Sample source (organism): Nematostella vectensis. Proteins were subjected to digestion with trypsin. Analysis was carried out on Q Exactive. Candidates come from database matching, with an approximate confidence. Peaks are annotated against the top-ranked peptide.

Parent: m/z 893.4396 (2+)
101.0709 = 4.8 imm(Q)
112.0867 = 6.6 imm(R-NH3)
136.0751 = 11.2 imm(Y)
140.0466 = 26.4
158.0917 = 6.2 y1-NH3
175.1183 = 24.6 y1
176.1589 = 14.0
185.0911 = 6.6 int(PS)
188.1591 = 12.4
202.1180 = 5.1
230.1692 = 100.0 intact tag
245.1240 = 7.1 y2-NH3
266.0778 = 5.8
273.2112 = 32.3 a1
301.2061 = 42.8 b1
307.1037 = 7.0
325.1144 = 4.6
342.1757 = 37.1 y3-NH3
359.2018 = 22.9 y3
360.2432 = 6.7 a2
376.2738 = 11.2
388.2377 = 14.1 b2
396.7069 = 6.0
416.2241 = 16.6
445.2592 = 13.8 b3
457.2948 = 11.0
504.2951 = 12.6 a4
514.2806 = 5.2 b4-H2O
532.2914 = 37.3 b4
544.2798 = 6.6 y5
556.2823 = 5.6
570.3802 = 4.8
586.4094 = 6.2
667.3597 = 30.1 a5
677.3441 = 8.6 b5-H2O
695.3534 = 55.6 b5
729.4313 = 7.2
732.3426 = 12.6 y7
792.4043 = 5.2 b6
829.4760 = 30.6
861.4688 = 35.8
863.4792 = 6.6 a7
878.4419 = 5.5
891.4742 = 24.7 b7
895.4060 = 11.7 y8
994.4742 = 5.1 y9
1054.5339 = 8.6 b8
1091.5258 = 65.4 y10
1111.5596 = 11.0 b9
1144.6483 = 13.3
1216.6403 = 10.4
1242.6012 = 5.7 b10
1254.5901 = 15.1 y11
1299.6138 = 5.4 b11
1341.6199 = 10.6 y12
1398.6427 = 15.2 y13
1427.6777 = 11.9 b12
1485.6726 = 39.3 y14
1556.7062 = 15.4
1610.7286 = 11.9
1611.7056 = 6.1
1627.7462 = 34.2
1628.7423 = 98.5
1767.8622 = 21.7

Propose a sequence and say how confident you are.
  [TMT6plex]-ASGSYPVYGMGQPSR, probability 99%

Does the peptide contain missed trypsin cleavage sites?
No, none.